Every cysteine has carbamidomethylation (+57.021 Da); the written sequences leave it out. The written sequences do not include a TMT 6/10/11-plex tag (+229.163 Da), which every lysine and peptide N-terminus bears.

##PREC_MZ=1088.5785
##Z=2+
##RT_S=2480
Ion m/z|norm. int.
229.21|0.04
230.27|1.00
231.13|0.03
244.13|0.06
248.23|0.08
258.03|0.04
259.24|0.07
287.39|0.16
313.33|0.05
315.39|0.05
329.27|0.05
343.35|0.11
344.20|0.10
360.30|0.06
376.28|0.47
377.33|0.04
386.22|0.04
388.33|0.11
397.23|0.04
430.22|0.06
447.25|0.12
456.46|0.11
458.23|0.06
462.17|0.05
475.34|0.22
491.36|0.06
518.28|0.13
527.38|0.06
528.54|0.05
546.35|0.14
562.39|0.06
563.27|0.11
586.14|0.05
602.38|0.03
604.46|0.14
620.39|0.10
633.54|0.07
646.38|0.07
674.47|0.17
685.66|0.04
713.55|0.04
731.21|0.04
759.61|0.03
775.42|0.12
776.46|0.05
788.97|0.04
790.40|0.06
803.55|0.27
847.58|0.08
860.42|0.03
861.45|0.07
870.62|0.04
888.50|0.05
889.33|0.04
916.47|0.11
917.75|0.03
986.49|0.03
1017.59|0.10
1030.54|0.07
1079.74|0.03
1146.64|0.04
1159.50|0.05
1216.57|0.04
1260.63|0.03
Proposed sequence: GTSAQELNEGLQDLDK (prob. 99%)
Chemical formula: C86[13C]8H156N22[15N]2O34
Precursor mass error: -0.0 ppm
Explained intensity: 49%
Bonds covered: 14 of 15
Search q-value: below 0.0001
Species: Mus musculus
Neutral mass: 2175.142 Da
Identified fragments:
259.24 → a1
287.39 → b1
360.30 → a2
376.28 → y1
377.33 → y1 M+1
388.33 → b2
447.25 → a3
475.34 → b3
491.36 → y2
518.28 → a4
546.35 → b4
604.46 → y3
646.38 → a5
674.47 → b5
775.42 → a6
803.55 → b6
847.58 → y5
888.50 → a7
916.47 → b7
1017.59 → y7
1030.54 → b8
1079.74 → parent-18^2+
1146.64 → y8
1159.50 → b9
1216.57 → b10
1260.63 → y9

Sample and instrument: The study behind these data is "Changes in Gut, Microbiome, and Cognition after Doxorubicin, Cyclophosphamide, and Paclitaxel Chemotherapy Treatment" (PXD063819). This one is from Mus musculus. Digestion of the proteins employed trypsin. Spectra from Orbitrap Eclipse. The fragment scans are low resolution (about ±0.5 m/z).